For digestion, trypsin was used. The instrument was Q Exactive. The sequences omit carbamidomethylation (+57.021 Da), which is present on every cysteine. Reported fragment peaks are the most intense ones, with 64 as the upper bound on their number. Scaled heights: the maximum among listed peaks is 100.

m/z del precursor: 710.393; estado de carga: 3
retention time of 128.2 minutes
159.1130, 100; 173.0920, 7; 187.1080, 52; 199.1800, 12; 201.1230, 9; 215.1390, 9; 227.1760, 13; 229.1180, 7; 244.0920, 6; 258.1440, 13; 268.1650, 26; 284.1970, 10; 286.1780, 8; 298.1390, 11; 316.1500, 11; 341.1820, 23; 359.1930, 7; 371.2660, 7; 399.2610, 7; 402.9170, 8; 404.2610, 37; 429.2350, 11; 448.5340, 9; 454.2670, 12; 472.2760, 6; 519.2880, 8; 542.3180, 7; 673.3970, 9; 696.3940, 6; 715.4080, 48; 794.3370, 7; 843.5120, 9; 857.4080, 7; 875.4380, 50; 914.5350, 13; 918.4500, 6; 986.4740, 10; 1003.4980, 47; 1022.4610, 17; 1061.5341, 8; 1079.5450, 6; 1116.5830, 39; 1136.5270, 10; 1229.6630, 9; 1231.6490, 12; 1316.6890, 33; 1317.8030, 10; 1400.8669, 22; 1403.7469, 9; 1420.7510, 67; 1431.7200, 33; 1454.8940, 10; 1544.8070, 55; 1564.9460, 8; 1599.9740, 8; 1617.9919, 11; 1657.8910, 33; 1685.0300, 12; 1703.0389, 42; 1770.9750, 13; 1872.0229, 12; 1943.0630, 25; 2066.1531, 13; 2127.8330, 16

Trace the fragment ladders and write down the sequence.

Taking the precursor at m/z 710.393 with its charge of 3+, we get a neutral mass of 2128.157 Da.

y ions: C-terminus first, starting mass water plus a proton (19.018):
y? 404.2610: +385.2432 = residues not identified by this step
y? 519.2880: +115.0270 = D
y? 715.4080: +196.1200 = a gap that fits P + V (order open)
y? 875.4380: +160.0300 = C(+57.02)
y? 1003.4980: +128.0600 = Q
y? 1116.5830: +113.0850 = L/I
y? 1229.6630: +113.0800 = L/I
y? 1316.6890: +87.0260 = S
y? 1431.7200: +115.0310 = D
y? 1544.8070: +113.0870 = L/I
y? 1657.8910: +113.0840 = L/I
y? 1770.9750: +113.0840 = L/I
y? 1872.0229: +101.0479 = T
y? 1943.0630: +71.0401 = A
Final y -> MH+: 186.10 = a gap that fits S + V (order open)

For the b series, read from the N-terminus and start from a proton (1.007):
b2 187.1080: +186.1007 = a gap that fits S + V (order open)
b3 258.1440: +71.0360 = A
b4 359.1930: +101.0490 = T
b5 472.2760: +113.0830 = L/I

Result: [186.1007]ATLLLDSLLQC[196.1200]D[385.2432], incomplete where a mass is shown. L = Leu or Ile.

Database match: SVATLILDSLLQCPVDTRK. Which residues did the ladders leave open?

SV weighs 186.100, for the gap of 186.1007.
PV weighs 196.121, for the gap of 196.1200.
TRK weighs 385.244, for the gap of 385.2432.
Whole peptide: calculated 2128.156 Da, measured 2128.157.

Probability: 0.99
What each peak is: 159.1130 [a2] | 1544.8070 [y13] | 187.1080 [b2] | 875.4380 [y7] | 715.4080 [y6] | 1003.4980 [y8] | 1116.5830 [y9] | 404.2610 [y3] | 1316.6890 [y11] | 1657.8910 [y14] | 1431.7200 [y12] | 268.1650 [internal-ATL-H2O] | 1943.0630 [y17] | 341.1820 [b4-H2O] | 1770.9750 [y15] | 258.1440 [b3] | 227.1760 [internal-LI] | 199.1800 [internal-LI-CO] | 1872.0229 [y16] | 454.2670 [b5-H2O] | 429.2350 [internal-ILDS] | 316.1500 [internal-LDS] | 298.1390 [internal-LDS-H2O] | 986.4740 [y8-NH3] | 201.1230 [internal-SL] | 1229.6630 [y10] | 215.1390 [internal-TL] | 519.2880 [y4] | 286.1780 [internal-ATL] | 173.0920 [internal-AT] | 359.1930 [b4] | 229.1180 [internal-LD] | 399.2610 [internal-ATLI] | 472.2760 [b5]